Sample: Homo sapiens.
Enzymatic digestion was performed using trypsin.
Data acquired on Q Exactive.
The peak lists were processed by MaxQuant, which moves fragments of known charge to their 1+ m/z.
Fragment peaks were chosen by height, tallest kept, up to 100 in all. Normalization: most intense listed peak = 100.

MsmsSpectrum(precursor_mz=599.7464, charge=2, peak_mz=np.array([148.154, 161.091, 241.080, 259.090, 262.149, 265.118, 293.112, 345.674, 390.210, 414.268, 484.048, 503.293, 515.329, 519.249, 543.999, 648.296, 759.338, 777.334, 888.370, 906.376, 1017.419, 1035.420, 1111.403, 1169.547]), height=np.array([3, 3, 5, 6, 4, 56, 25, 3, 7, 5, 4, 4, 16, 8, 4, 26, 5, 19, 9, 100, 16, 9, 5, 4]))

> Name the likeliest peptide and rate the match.
YEEEEEQSR (prob. 0.99)

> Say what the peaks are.
241.080 EE-H2O internal, 259.090 EE internal, 262.149 y2, 265.118 a2, 293.112 b2, 390.210 y3, 519.249 y4, 648.296 y5, 777.334 y6, 888.370 y7-H2O, 906.376 y7, 1017.419 y8-H2O, 1035.420 y8